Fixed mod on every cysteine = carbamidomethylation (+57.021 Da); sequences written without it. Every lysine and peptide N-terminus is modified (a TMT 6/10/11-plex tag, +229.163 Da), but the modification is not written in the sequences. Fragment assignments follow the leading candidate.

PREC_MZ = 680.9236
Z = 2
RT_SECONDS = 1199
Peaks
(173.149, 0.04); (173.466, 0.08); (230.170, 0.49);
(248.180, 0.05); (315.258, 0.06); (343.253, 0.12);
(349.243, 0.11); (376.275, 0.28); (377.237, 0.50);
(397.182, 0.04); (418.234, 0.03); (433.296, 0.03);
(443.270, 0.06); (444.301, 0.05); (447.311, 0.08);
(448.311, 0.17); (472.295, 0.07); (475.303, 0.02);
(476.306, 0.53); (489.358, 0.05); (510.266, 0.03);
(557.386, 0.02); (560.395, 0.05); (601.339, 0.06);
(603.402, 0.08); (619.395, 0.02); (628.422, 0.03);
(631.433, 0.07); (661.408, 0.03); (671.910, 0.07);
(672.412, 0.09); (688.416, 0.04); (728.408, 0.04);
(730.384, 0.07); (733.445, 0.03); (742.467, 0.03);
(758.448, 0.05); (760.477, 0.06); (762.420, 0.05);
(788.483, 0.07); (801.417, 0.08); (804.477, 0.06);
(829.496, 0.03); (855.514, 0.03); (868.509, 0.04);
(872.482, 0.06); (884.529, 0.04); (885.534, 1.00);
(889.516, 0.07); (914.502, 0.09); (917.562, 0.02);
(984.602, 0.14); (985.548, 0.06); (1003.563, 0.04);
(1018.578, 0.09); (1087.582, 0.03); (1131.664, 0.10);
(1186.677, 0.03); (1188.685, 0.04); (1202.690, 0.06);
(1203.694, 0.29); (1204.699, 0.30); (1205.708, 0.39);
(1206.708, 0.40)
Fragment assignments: 376.275 (y(1)); 489.358 (y(2)); 603.402 (y(3)); 788.483 (y(5)); 885.534 (y(6)); 443.270 (y(6)++); 984.602 (y(7)); 377.237 (b(1)); 476.306 (b(2)); 872.482 (b(6)); 868.509 (y(6)-NH3); 349.243 (a(1)); 448.311 (a(2)); 671.910 (precursor-H2O++); 672.412 (precursor-NH3++); 397.182 (int. PGQN); 510.266 (int. PGQNI); 230.170 (intact tag)
Peptide: FVPGQNIK
P(correct): 90%
Formula: C58[13C]8H107N13[15N]2O15 | Monoisotopic mass: 1359.8280 Da | Precursor mass error: +3.4 ppm | Share of listed intensity explained: 52% | Cleavages seen: 6 of 7 | Protein: KOW domain-containing protein (CTHT_0013660, G0S1H9) | Position in protein: 223-230 | Protein's organism: Chaetomium thermophilum
Apparently also in the isolation window: LEEEALAK (2+, m/z 680.91): 447.311 (y(2)); 472.295 (b(2)); 560.395 (y(3)); 601.339 (b(3)); 631.433 (y(4)); 730.384 (b(4)); 760.477 (y(5)); 801.417 (b(5)); 889.516 (y(6)); 914.502 (b(6))

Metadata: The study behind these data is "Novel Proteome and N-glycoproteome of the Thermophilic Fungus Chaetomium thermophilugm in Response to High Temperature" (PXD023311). Taxon: Thermochaetoides thermophila. Sample conditions: strain: CGMCC 3.17990; material: mycelium; medium: CCM medium; time: 3 days growth; temperature: 30, 50 and 55 °C mixed in one TMT set; fraction: 6. Proteolysis was carried out with trypsin. Recorded with HCD fragmentation (instrument: Q Exactive Plus).